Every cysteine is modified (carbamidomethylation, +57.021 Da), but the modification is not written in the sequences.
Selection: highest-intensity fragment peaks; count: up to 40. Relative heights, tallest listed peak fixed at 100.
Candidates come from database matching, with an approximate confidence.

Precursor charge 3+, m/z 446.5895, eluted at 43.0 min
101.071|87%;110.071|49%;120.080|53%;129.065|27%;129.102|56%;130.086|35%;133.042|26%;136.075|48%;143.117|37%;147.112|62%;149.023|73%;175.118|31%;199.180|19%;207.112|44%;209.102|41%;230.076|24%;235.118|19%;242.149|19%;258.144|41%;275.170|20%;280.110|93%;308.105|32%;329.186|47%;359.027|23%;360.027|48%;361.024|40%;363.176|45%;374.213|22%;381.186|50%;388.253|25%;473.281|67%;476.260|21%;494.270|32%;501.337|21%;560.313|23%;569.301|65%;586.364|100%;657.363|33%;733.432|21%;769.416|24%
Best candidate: HAATLSQQLLQK 0.99
Molecular formula: C58H100N18O18
Theoretical neutral mass: 1336.7463 Da
Matched intensity: 36%
Backbone bonds with an ion: 7 of 11
Source protein: Pyridoxal-dependent decarboxylase domain-containing protein 1 (PDXDC1, A0A671V460)
Species: Sparus aurata
Precursor neutral mass: 1336.747 Da
Order not fixed by the main ion series: H1-A2, A3-T4, S6-Q8
Marked peaks:
  147.11 y1
  275.17 y2
  388.25 y3
  501.34 y4
  209.10 b2
  381.19 b4
  494.27 b5
  129.10 y1-H2O
  130.09 y1-NH3
  258.14 y2-NH3
  363.18 b4-H2O
  476.26 b5-H2O
  101.07 imm(Q)
  110.07 imm(H)

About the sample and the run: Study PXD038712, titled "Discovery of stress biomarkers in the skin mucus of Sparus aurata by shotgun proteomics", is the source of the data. The sample was sourced from Sparus aurata. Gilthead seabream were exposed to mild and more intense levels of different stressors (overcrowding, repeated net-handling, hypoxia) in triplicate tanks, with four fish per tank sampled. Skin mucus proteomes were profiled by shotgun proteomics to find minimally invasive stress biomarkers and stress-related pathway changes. Conditions of this sample: material: skin mucus; treatment: hypoxia. Proteolysis was carried out with trypsin. Acquisition was done on Q Exactive.